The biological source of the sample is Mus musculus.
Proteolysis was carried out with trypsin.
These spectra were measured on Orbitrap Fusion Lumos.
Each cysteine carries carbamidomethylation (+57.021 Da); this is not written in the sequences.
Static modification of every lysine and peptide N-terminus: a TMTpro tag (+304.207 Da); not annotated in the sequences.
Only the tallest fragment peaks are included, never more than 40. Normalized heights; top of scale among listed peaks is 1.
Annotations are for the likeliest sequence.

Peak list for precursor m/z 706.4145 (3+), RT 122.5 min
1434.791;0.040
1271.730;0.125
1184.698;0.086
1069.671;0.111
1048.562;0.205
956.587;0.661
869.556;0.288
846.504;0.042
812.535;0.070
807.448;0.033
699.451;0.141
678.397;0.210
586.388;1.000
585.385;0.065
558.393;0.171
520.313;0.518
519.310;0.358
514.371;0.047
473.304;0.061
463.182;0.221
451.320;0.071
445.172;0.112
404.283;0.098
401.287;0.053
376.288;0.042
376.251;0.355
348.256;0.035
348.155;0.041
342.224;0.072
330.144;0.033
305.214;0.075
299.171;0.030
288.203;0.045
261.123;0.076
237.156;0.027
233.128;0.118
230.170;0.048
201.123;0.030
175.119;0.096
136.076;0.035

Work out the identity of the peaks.
175.119 (y1) | 288.203 (y2) | 401.287 (y3) | 514.371 (y4) | 699.451 (y6) | 812.535 (y7) | 869.556 (y8) | 956.587 (y9) | 1069.671 (y10) | 1184.698 (y11) | 1271.730 (y12) | 1434.791 (y13) | 376.251 (b1) | 473.304 (b2) | 586.388 (b3) | 846.504 (b5) | 1048.562 (b7) | 348.256 (a1) | 558.393 (a3) | 201.123 (internal-IS) | 233.128 (internal-PY-CO) | 261.123 (internal-PY) | 299.171 (internal-LNA) | 330.144 (internal-PYS-H2O) | 348.155 (internal-PYS) | 463.182 (internal-PYSD) | 136.076 (imm(Y)) | 305.214 (whole tag)

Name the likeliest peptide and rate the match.
APLPYSDISGLNALLLR
Posterior probability: 99%

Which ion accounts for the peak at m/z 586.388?
m/z 586.388 is labelled b3, which refers to the first 3 residues (APL), charge 1+.

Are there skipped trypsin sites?
There are none.

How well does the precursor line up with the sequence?
The m/z should be 706.4145 in theory, so the error is 0.0 ppm.